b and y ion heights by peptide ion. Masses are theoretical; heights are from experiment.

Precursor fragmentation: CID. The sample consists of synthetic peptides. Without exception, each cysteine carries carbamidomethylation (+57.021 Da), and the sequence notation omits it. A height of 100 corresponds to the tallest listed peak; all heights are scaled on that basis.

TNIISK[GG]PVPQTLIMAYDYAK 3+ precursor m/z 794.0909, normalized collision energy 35
329.1819	13	b3
330.1554	7	y5^2
381.2133	2	y3
386.2216	2	b6^2
431.1942	1	y7^2
442.2660	12	b4
484.2822	5	b8^2
487.7362	4	y8^2
496.2402	9	y4
529.2980	6	b5
532.8086	2	b9^2
544.2783	2	y9^2
594.8021	3	y10^2
596.8379	3	b10^2
647.3617	9	b11^2
659.3035	31	y5
703.9037	35	b12^2
707.3578	100	y12^2
730.3406	39	y6
756.8920	12	y13^2
760.4457	49	b13^2
771.4359	76	b6
805.4183	12	y14^2
825.9660	16	b14^2
861.3811	69	y7
868.4887	5	b7
926.4873	11	y15^2
943.0162	5	b16^2
967.5571	40	b8
970.0033	41	y16^2
974.4652	45	y8
1000.5297	8	b17^2
1026.5454	64	y17^2
1064.6099	4	b9
1082.0614	8	b18^2
1083.0874	17	y18^2
1087.5492	12	y9
1117.5800	12	b19^2
1140.1089	1	y19^2
1188.5969	9	y10
1192.6685	2	b10
1293.7162	2	b11
1316.6555	2	y11
1406.8002	2	b12
1413.7083	6	y12

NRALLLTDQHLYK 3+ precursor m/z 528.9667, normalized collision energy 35
212.1337	2	y3^2
271.1513	8	b2
280.6632	6	y4^2
284.6819	4	b5^2
310.1761	43	y2
341.2239	8	b6^2
342.1884	6	b3
344.6925	17	y5^2
391.7478	9	b7^2
402.2060	13	y6^2
423.2602	17	y3
449.2613	4	b8^2
452.7298	55	y7^2
455.2725	34	b4
509.2718	23	y8^2
513.2905	6	b9^2
560.3191	19	y4
565.8138	6	y9^2
568.3566	100	b5
581.8200	43	b10^2
622.3559	9	y10^2
638.3621	68	b11^2
657.8745	6	y11^2
681.4406	57	b6
688.3777	19	y5
719.8937	60	b12^2
782.4883	8	b7
803.4046	42	y6
897.5153	19	b8
904.4523	66	y7
1017.5364	8	y8
1025.5739	4	b9

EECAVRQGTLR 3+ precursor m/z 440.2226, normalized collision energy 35
288.2030	2	y2
365.7196	100	y6^2
373.1685	4	b6^2
389.2507	3	y3
415.2538	60	y7^2
419.1231	1	b3
446.2722	7	y4
450.7723	51	y8^2
530.7877	16	y9^2
574.3307	8	y5

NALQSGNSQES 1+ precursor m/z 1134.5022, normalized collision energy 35
427.2299	1	b4
514.2620	7	b5
564.2260	2	y5
571.2834	5	b6
621.2474	8	y6
685.3264	16	b7
708.2795	39	y7
772.3584	19	b8
836.3381	37	y8
900.4170	32	b9
949.4221	47	y9
1020.4592	8	y10
1029.4596	100	b10

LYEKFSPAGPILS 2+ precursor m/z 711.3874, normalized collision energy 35
219.1339	2	y2
277.1547	9	b2
406.1973	7	b3
429.2708	11	y4
486.2922	18	y5
534.2922	11	b4
545.7820	9	b10^2
557.3293	4	y6
573.3137	11	y11^2
602.3240	20	b11^2
654.3821	100	y7
658.8661	7	b12^2
681.3607	22	b5
741.4141	20	y8
768.3926	76	b6
865.4454	7	b7
888.4825	16	y9
936.4825	29	b8
993.5040	20	b9
1016.5775	13	y10
1145.6201	22	y11
1203.6409	16	b11

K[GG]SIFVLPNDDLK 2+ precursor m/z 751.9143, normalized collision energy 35
330.1772	5	b2
351.1768	2	y6^2
375.2238	8	y3
401.7447	2	b6^2
407.7189	9	y7^2
443.2613	16	b3
457.2531	2	y8^2
490.2508	8	y4
507.2926	9	b8^2
530.7873	1	y9^2
564.8060	33	b9^2
587.3293	100	y10^2
590.3297	3	b4
604.2937	2	y5
622.3195	8	b10^2
630.8453	4	y11^2
678.8615	4	b11^2
689.3981	9	b5
701.3464	7	y6
802.4822	1	b6
899.5349	8	b7
913.4989	1	y8
1013.5778	9	b8
1128.6047	3	b9
1243.6317	3	b10
1260.6835	10	y11
1356.7158	9	b11

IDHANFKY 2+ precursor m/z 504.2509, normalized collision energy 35
182.0812	40	y1
229.1183	7	b2
276.1323	10	b5^2
310.1761	8	y2
321.6659	2	y5^2
366.1772	18	b3
390.1954	100	y6^2
413.7140	55	b7^2
437.2143	13	b4
447.7089	27	y7^2
457.2445	7	y3
551.2573	15	b5
571.2875	15	y4
642.3246	23	y5
698.3256	65	b6
779.3835	17	y6
826.4206	28	b7
894.4105	7	y7

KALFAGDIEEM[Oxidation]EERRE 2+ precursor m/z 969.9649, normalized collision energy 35
304.1616	4	y2
313.2234	11	b3
460.2918	28	b4
531.3289	8	b5
588.3504	5	b6
589.3052	16	y4
618.7799	7	y9^2
675.8159	4	b12^2
676.2933	5	y10^2
703.3774	100	b7
704.8041	34	y11^2
718.3478	7	y5
740.3372	4	b13^2
813.8569	4	y13^2
816.4614	9	b8
818.3878	3	b14^2
865.3832	22	y6
870.3989	15	y14^2
896.4384	38	b15^2
905.9174	65	y15^2
945.5040	29	b9
994.4258	12	y7
1074.5466	26	b10
1123.4684	3	y8
1221.5820	2	b11
1236.5525	48	y9
1350.6246	7	b12
1351.5795	6	y10
1408.6010	1	y11
1479.6381	17	y12
1635.7683	2	b14

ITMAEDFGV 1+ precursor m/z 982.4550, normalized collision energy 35
417.2166	2	b4
437.2031	3	y4
546.2592	11	b5
566.2457	8	y5
637.2828	13	y6
661.2861	28	b6
768.3232	20	y7
808.3546	88	b7
865.3760	100	b8
869.3710	4	y8

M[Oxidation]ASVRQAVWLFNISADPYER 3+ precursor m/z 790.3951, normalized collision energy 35
375.6745	2	y6^2
380.6922	2	b7^2
467.2249	2	y3
523.2660	5	b9^2
532.7540	2	y9^2
561.2814	3	b5
564.2776	26	y4
579.8080	16	b10^2
606.2882	3	y10^2
653.3423	17	b11^2
662.8303	4	y11^2
679.3046	32	y5
689.3399	6	b6
710.3637	28	b12^2
750.3417	23	y6
755.8699	10	y12^2
760.3770	9	b7
766.9058	100	b13^2
805.4041	1	y13^2
810.4218	14	b14^2
837.3737	88	y7
845.9403	14	b15^2
859.4454	9	b8
903.4538	33	b16^2
904.9520	14	y15^2
950.4578	14	y8
951.9802	5	b17^2
1033.5118	2	b18^2
1045.5248	5	b9
1064.5007	20	y9
1076.0527	1	y18^2
1098.0331	2	b19^2
1111.5713	2	y19^2
1158.6088	5	b10
1211.5691	6	y10
1305.6772	2	b11

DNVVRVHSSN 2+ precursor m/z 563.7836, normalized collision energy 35
220.0928	6	y2
230.0771	32	b2
272.1297	2	y5^2
307.1248	18	y3
329.1456	20	b3
399.7145	7	y7^2
410.7249	27	b7^2
428.2140	5	b4
444.1837	26	y4
449.2487	23	y8^2
454.2408	57	b8^2
497.7569	85	b9^2
506.2701	44	y9^2
543.2521	16	y5
584.3151	20	b5
683.3835	42	b6
699.3533	39	y6
798.4217	56	y7
820.4424	100	b7
897.4901	10	y8
907.4744	17	b8
994.5065	5	b9

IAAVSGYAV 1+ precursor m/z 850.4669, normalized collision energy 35
355.2340	2	b4
442.2660	2	b5
496.2402	13	y5
499.2875	6	b6
595.3086	8	y6
662.3508	75	b7
666.3457	10	y7
733.3879	100	b8
737.3828	1	y8